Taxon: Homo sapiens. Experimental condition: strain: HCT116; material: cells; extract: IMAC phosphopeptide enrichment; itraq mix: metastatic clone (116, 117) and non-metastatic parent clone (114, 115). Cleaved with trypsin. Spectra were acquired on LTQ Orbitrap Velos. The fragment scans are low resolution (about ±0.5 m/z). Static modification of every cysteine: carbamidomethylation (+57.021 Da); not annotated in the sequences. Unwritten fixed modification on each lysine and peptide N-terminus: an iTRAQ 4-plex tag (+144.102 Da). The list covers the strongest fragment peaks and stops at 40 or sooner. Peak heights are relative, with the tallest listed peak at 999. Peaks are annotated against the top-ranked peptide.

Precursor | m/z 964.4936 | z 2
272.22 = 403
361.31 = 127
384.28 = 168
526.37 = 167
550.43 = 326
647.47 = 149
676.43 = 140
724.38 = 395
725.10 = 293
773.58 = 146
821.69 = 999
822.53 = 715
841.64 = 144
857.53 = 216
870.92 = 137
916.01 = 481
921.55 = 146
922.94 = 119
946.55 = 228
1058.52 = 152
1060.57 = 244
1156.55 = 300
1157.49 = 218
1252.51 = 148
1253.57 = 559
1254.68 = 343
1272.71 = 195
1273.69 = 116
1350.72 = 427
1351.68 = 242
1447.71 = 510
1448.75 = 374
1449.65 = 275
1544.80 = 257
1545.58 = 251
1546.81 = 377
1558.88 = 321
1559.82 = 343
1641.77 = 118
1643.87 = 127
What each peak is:
272.22	y2 +PR
526.37	y4 +SS(ph)
1156.55	y10
1253.57	y11 +P
1350.72	y12 +P
1447.71	y13 +P
724.38	y13 2+
1544.80	y14 +P
1641.77	y15 +P
821.69	y15 2+
384.28	b3 +AAP
1058.52	y10-H3PO4
1558.88	b15-H3PO4
550.43	a5
647.47	a6
1157.49	y10 M+1
1254.68	y11 M+1
1351.68	y12 M+1
1448.75	y13 M+1
1559.82	b15-H3PO4 M+1
Ranked matches: {"AAPPPPPPPPPLESS(ph)PR": 0.90, "AAPPPPPPPPPLES(ph)SPR": 0.10}
Mods: phosphorylation on S15; Chemical formula: C83[13C]3H135N21[15N]O26P; Calculated monoisotopic mass: 1926.9726 Da; Precursor mass error: -0.0 ppm; Explained intensity: 59%; Bond coverage: 8 of 16; Protein's organism: Homo sapiens; Neutral mass: 1926.973 Da; Residues whose order the peaks leave open: A1-A2, P8-E13, S14-S15, P16-R17